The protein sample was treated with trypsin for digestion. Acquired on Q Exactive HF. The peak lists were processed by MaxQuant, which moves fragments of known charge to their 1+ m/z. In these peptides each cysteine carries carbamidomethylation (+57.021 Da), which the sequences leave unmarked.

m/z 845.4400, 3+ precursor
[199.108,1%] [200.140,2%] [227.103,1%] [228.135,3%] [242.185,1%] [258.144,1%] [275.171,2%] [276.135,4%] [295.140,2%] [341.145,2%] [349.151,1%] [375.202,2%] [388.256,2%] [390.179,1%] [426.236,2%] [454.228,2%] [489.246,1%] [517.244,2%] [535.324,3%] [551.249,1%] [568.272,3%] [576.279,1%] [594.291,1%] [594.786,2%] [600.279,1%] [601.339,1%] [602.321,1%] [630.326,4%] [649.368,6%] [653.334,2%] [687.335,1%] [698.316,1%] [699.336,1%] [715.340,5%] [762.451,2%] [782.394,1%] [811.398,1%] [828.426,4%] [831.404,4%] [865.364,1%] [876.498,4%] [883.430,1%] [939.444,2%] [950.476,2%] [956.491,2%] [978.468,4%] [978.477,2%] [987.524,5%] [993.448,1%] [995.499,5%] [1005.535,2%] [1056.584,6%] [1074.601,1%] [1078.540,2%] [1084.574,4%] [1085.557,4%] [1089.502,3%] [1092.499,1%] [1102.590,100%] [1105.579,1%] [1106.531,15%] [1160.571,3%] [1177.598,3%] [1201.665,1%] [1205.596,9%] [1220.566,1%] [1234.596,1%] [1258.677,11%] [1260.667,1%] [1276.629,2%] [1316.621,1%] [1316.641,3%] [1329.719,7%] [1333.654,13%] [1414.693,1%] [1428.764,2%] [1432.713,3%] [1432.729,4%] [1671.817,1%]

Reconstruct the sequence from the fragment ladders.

In neutral form, the 3+ precursor at m/z 845.4400 has a mass of 2533.298 Da.

y ions in order from the C-terminus, measured from water plus a proton (19.018):
y2 275.171: +256.153 = tentatively K + Q, order unknown
y3 388.256: +113.085 = L/I
y4 535.324: +147.068 = F
y5 649.368: +114.044 = N
y6 762.451: +113.083 = L/I
y7 876.498: +114.047 = N
y8 1005.535: +129.037 = possibly E
y9 1102.590: +97.055 = P
y10 1201.665: +99.075 = V
y11 1258.677: +57.012 = G
y12 1329.719: +71.042 = A
The whole peptide (MH+) lies 1204.59 above the last y ion, matching an unassigned stretch

b ions, from the N-terminus, starting at a proton (1.007):
b2 242.185: +241.178 = tentatively K + L/I, order unknown
b4 517.244: +275.059 = tentatively C(+57.02) + D, order unknown
b5 630.326: +113.082 = L/I
b7 831.404: +201.078 = tentatively N + S, order unknown
b8 978.468: +147.064 = F
b9 1106.531: +128.063 = Q
b10 1205.596: +99.065 = V
b11 1276.629: +71.033 = A
b12 1333.654: +57.025 = G
b13 1432.729: +99.075 = V

Result: {241.178}{275.059}L{201.078}FQVAGVP{129.037}NLNFL{256.153}, incomplete where a mass is shown. L = Leu or Ile.

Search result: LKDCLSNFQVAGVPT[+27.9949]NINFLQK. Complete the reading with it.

Gap 241.178 -> LK (241.179)
Gap 275.059 -> DC[+57.0215] (275.058)
Gap 201.078 -> SN (201.075)
Gap 129.037 -> T[+27.9949] (129.043)
Gap 256.153 -> QK (256.154)
The whole peptide comes to 2533.300 Da, against 2533.298 measured.

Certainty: 90%
Fragment assignments: 275.171 y2 | 388.256 y3 | 535.324 y4 | 649.368 y5 | 762.451 y6 | 876.498 y7 | 1005.535 y8 | 1102.590 y9 | 1201.665 y10 | 601.339 y10²⁺ | 1258.677 y11 | 1329.719 y12 | 242.185 b2 | 517.244 b4 | 630.326 b5 | 831.404 b7 | 978.468 b8 | 1106.531 b9 | 1205.596 b10 | 1276.629 b11 | 1333.654 b12 | 1432.729 b13 | 258.144 y2-NH3 | 987.524 y8-H2O | 1084.574 y9-H2O | 1085.557 y9-NH3 | 1089.502 b9-NH3 | 594.291 b10-H2O²⁺ | 594.786 b10-NH3²⁺ | 1316.621 b12-NH3 | 489.246 a4 | 950.476 a8 | 1078.540 a9 | 1177.598 a10 | 199.108 int PT[+27.9949]-CO | 200.140 int QV-CO | 227.103 int PT[+27.9949] | 228.135 int QV | 276.135 int FQ | 341.145 int PT[+27.9949]N | 349.151 int SNF | 375.202 int FQV | 390.179 int NFQ | 454.228 int PT[+27.9949]NI | 568.272 int PT[+27.9949]NIN | 715.340 int PT[+27.9949]NINF